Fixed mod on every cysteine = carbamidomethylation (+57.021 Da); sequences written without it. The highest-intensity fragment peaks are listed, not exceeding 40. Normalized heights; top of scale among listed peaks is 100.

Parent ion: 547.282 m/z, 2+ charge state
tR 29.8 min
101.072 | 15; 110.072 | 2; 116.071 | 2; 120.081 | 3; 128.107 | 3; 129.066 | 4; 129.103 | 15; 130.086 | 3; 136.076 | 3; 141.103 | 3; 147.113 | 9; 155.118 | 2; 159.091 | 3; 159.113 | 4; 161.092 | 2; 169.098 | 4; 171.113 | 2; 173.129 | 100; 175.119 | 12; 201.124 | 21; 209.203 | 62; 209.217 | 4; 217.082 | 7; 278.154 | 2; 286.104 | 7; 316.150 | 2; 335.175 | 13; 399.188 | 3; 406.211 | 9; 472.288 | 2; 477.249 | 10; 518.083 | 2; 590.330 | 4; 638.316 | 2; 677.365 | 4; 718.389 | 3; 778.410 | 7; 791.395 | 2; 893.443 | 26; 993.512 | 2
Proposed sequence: TVDTSIAAGMK
Match confidence: very high
Explained intensity: 66%
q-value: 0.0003
Order taken from the database: T1-V2
Assigned peaks: a2 173.129 | y9 893.443 | b2 201.124 | y1-H2O 129.103 | internal AG-CO 101.072 | y3 335.175 | y5 477.249 | y1 147.113 | y4 406.211 | internal DT 217.082 | y8 778.410 | y6 590.330 | internal AG 129.066 | y7 677.365 | b4-H2O 399.188 | y1-NH3 130.086 | y2 278.154 | b3 316.150

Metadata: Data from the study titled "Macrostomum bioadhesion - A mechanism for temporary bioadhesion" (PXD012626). Sample origin: Macrostomum lignano. The sample: strain: DV1; material: tail tissue; extract: deglycosylated. The peptides result from digestion with trypsin. Instrument: Q Exactive, HCD.